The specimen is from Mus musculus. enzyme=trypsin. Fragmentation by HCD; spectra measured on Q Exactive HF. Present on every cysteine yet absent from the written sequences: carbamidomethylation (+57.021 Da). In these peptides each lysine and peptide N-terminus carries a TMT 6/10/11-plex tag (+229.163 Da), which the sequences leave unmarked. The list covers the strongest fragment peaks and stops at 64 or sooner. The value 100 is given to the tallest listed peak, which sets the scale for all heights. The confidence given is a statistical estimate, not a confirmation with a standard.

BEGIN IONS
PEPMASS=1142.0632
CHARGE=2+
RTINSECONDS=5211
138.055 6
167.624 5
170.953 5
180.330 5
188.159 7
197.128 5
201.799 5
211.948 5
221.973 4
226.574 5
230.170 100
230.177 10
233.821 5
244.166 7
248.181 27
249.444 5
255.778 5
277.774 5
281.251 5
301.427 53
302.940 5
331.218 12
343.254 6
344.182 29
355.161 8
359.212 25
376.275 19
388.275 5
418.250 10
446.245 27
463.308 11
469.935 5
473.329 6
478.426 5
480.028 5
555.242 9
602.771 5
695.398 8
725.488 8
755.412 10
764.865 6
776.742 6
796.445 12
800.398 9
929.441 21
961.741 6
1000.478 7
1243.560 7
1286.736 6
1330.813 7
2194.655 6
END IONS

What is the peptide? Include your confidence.
- ESPQEEANEMLTTMSK [0.99]

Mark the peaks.
- 376.275: y1
- 463.308: y2
- 695.398: y4
- 796.445: y5
- 359.212: b1
- 446.245: b2
- 800.398: b5
- 929.441: b6
- 1000.478: b7
- 1243.560: b9
- 331.218: a1
- 418.250: a2
- 355.161: int. PQE
- 555.242: int. PQEEA
- 230.170: tag ion

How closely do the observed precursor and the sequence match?
Using the theoretical m/z of 1142.0661, one obtains an error of -2.5 ppm.